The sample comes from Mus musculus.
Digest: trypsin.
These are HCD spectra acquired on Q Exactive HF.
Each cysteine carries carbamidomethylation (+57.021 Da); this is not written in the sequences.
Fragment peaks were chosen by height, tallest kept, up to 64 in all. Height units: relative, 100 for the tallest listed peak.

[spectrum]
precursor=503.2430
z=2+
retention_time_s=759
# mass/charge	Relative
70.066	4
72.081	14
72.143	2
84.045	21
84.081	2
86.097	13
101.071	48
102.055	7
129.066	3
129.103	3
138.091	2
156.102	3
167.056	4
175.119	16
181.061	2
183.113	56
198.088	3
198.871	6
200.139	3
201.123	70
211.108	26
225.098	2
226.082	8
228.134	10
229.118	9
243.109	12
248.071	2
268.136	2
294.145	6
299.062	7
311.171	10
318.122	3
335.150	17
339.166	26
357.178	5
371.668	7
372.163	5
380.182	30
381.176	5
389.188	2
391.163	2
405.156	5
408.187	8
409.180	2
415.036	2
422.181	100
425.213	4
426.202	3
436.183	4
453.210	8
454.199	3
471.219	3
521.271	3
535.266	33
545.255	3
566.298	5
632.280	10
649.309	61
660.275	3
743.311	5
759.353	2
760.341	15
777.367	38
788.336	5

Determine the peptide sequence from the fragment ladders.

The precursor ion at m/z 503.2430 carries charge 2+, so its neutral mass is 1004.471 Da.

For the y series, read from the C-terminus and start from water plus a proton (19.018):
y1 175.119: +156.101 = R
y2 335.150: +160.031 = C(+57.02)
y3 422.181: +87.031 = S
y4 535.266: +113.085 = L/I
y5 649.309: +114.043 = N
y6 777.367: +128.058 = Q
Final y -> MH+: 228.11 = possibly D + L/I, or E + V, or M + P

Stepping through the b ions from the N-terminus, beginning from a proton (1.007):
b2 229.118: +228.111 = possibly D + L/I, or E + V, or M + P
b3 357.178: +128.060 = Q
b4 471.219: +114.041 = N

From these steps alone: <gap 228.111>QNLSCR. Mass does not tell L from I, so L stands for either.

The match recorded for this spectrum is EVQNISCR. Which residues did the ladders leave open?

228.111 Da is EV, whose residues add up to 228.111.
Peptide mass: 1004.471 Da (calculated).

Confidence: secure
Fragment matches: 422.181 y3, 201.123 a2, 649.309 y5, 101.071 immonium Q, 777.367 y6, 535.266 y4, 380.182 y6-H2O(2+), 339.166 b3-H2O, 211.108 b2-H2O, 84.045 immonium E-H2O, 335.150 y2, 175.119 y1, 760.341 y6-NH3, 72.081 immonium V, 86.097 immonium L/I, 243.109 internal QN, 228.134 internal VQ, 632.280 y5-NH3, 229.118 b2, 453.210 b4-H2O, 102.055 a1, 357.178 b3, 405.156 y3-NH3, 566.298 b5-H2O, 200.139 internal VQ-CO, 318.122 y2-NH3, 471.219 b4, 759.353 y6-H2O, 248.071 internal SC, 268.136 y4(2+), 389.188 y6(2+)